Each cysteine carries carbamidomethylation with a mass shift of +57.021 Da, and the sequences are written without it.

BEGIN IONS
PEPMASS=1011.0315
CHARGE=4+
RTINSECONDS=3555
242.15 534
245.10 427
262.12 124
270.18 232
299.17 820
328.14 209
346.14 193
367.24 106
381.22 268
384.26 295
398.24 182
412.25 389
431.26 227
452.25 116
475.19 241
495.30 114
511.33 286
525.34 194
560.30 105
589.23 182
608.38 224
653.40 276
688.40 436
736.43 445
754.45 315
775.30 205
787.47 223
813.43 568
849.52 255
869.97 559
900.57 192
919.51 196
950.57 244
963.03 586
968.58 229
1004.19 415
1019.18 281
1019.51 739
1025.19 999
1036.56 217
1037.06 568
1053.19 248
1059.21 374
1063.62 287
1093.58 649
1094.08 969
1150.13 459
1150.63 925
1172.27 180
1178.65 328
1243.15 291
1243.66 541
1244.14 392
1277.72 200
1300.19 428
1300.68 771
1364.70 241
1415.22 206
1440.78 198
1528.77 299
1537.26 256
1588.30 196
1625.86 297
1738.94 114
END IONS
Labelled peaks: {"b2": 242.15, "int(PM[+15.9949])": 245.10, "int(NF)": 262.12, "int(GLV)": 270.18, "b3": 299.17, "int(TPM[+15.9949]-H2O)": 328.14, "int(TPM[+15.9949])": 346.14, "a4": 384.26, "int(QGLV)": 398.24, "b4": 412.25, "y4": 431.26, "int(PM[+15.9949]TE)": 475.19, "b5": 511.33, "y5": 560.30, "int(PM[+15.9949]TEN)": 589.23, "b7": 653.40, "y6": 688.40, "b8-H2O": 736.43, "b8": 754.45, "y7": 787.47, "y14^2": 813.43, "b9-H2O": 849.52, "y15^2": 869.97, "y16^2": 919.51, "b10-H2O": 950.57, "y17^2": 963.03, "b10": 968.58, "y27^3": 1025.19, "y18^2": 1036.56, "y9": 1063.62, "y19^2": 1093.58, "y19^2 M+1": 1094.08, "y20^2": 1150.13, "y20^2 M+1": 1150.63, "y10": 1178.65, "y22^2": 1243.15, "y22^2 M+1": 1243.66, "y11": 1277.72, "y23^2": 1300.19, "y23^2 M+1": 1300.68, "y24^2": 1364.70, "y25^2": 1415.22, "y12": 1440.78, "y27-NH3^2": 1528.77, "y27^2": 1537.26, "y14": 1625.86, "y15": 1738.94}
Best hit: LQGLVAATITPM[+15.9949]TENGEINFSVIGQYVDYLVKEQGVK - 99%
Chemical formula: C181H290N44O58S | Calculated mass: 4040.0816 Da | Intensity explained: 78% | Cleavages seen: 26 of 36 | Observed mass: 4040.097 Da

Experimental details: Organism of origin: Homo sapiens. The proteins had been digested by trypsin. Precursors were fragmented using HCD.